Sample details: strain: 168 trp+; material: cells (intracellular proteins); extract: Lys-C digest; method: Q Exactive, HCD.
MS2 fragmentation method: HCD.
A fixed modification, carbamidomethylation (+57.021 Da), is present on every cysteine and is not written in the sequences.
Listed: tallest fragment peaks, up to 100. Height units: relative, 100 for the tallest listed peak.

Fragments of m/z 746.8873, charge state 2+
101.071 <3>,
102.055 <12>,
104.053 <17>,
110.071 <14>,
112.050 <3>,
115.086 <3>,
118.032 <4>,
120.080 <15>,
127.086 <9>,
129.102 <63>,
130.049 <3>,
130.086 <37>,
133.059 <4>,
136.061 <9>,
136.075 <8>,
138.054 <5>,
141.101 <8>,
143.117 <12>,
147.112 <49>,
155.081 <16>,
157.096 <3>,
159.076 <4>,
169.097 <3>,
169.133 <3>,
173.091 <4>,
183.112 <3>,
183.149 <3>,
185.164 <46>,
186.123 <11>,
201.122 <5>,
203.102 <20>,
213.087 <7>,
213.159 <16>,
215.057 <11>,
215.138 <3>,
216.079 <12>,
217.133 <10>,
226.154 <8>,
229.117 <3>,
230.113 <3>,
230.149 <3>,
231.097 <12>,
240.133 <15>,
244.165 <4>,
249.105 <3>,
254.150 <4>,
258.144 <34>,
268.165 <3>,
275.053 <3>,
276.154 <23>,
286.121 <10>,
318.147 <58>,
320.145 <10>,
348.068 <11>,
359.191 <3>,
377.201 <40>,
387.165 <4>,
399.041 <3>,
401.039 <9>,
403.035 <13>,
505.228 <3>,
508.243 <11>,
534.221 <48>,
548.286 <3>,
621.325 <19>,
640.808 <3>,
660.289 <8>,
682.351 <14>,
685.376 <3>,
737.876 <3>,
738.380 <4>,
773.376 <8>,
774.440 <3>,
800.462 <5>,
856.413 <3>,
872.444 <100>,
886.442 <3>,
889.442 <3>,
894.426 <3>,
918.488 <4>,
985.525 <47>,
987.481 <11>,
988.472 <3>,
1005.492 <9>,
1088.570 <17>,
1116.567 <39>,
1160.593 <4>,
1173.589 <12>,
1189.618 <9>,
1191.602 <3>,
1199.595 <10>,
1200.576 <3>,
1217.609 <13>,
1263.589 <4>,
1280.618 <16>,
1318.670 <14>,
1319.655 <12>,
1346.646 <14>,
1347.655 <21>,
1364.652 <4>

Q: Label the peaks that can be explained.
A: 872.444 -> b8; 129.102 -> y1-18; 147.112 -> y1; 985.525 -> b9; 185.164 -> a2; 377.201 -> y3; 1116.567 -> b10; 130.086 -> y1-17; 258.144 -> y2-18; 276.154 -> y2; 1347.655 -> b12 M+1; 203.102 -> internal-TE-28; 621.325 -> y5; 104.053 -> immonium M; 1088.570 -> a10; 1280.618 -> y11; 213.159 -> b2; 1346.646 -> b12; 1318.670 -> a12; 1217.609 -> b11; 102.055 -> immonium E; 231.097 -> internal-TE; 508.243 -> y4; 1199.595 -> b11-18; 1189.618 -> a11; 213.087 -> internal-TE-18; 201.122 -> internal-DL-28; 159.076 -> internal-SA; 738.380 -> prec-18(2+) M+1; 1263.589 -> y11-17; 894.426 -> y8; 359.191 -> y3-18; 215.138 -> internal-IT; 737.876 -> prec-18(2+); 229.117 -> internal-DL; 640.808 -> y11(2+)

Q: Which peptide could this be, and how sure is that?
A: VITERSADLMTEK - almost certain

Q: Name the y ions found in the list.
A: y1, y2, y3, y4, y5, y8 and y11.

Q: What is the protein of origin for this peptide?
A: Large ribosomal subunit protein uL23 (rplW, P42924), residues 12 to 24.

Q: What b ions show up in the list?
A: b2, b8, b9, b10, b11 and b12.